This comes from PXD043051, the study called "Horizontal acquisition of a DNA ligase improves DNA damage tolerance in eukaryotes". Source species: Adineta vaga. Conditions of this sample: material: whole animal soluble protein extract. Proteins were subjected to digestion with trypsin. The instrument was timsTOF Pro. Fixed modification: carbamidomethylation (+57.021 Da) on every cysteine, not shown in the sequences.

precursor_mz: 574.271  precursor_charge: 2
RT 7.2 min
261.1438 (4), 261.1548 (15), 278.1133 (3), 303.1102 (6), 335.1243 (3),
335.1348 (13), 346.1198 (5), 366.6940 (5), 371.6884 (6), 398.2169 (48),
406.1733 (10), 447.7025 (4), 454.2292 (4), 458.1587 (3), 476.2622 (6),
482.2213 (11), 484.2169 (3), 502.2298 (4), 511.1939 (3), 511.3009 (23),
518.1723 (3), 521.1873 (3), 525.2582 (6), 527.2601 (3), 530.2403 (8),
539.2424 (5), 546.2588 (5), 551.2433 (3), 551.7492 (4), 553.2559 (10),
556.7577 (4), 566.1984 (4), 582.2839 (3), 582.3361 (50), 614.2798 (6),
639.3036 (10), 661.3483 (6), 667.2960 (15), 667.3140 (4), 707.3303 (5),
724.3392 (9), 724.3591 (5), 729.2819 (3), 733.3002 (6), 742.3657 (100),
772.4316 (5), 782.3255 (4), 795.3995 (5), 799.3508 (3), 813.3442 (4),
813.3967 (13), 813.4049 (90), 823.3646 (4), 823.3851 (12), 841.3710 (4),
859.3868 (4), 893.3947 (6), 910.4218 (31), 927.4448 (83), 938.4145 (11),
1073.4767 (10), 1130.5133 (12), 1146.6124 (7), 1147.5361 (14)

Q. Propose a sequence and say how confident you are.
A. GYNACALHGGK (99%)

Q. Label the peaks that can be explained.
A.
  742.3657 y7
  813.4049 y8
  927.4448 y9
  582.3361 y6
  398.2169 y4
  910.4218 y9-NH3
  511.3009 y5
  261.1548 y3
  1147.5361 parent
  335.1348 b3
  482.2213 int CALH
  1073.4767 y10-NH3
  406.1733 b4
  733.3002 b7-NH3
  371.6884 y7++
  303.1102 int ACA
  346.1198 int NAC
  566.1984 b5
  278.1133 int YN

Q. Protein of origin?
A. Probable ATP-dependent RNA helicase DDX23 (EDS130_LOCUS7386, A0A813WAY8, Adineta ricciae), residues 600 to 610 (other genes whose proteins hold it: 2).

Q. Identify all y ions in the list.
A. y3, y4, y5, y6, y7, y8 and y9.

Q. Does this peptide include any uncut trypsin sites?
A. No missed sites.

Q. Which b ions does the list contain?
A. b3, b4 and b5.